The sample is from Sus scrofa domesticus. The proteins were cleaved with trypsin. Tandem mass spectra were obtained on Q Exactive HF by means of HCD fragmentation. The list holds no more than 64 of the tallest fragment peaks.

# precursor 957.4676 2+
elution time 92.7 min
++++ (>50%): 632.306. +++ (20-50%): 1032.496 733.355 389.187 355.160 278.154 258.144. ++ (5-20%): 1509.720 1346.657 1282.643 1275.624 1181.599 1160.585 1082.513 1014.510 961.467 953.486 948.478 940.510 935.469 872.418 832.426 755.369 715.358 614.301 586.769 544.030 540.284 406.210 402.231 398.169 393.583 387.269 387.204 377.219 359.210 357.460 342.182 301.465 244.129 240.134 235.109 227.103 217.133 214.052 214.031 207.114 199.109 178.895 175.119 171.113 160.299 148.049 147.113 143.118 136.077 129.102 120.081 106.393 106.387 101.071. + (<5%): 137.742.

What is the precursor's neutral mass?
M = (m/z − 1.00728) × 2 = 1912.921 Da.

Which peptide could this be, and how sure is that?
GLSFYADKAEVTPEQMK - confident

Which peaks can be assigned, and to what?
101.07 -> imm. Q | 120.08 -> imm. F | 129.10 -> y1-H2O | 136.08 -> imm. Y | 143.12 -> a2 | 147.11 -> y1 | 171.11 -> b2 | 199.11 -> internal-TP | 207.11 -> internal-SF-CO | 227.10 -> internal-PE | 235.11 -> internal-SF | 240.13 -> b3-H2O | 244.13 -> internal-DK | 258.14 -> b3 | 278.15 -> y2 | 355.16 -> internal-PEQ | 387.20 -> b4-H2O | 389.19 -> y3-NH3 | 398.17 -> internal-SFY | 406.21 -> y3 | 614.30 -> y5-H2O | 632.31 -> y5 | 715.36 -> y6-H2O | 733.36 -> y6 | 755.37 -> y13++ | 832.43 -> y7 | 872.42 -> y15++ | 935.47 -> b9-H2O | 948.48 -> p-H2O++ | 953.49 -> b9 | 961.47 -> y8 | 1014.51 -> y9-H2O | 1032.50 -> y9 | 1082.51 -> b10 | 1160.59 -> y10 | 1181.60 -> b11 | 1275.62 -> y11 | 1282.64 -> b12 | 1346.66 -> y12 | 1509.72 -> y13

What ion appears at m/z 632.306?
mz=632.306; ion=y5; description=the last 5 residues (PEQMK), charge 1+

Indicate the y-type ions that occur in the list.
y1, y2, y3, y5, y6, y7, y8, y9, y10, y11, y12, y13 and y15.

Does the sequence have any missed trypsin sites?
1, located after K8.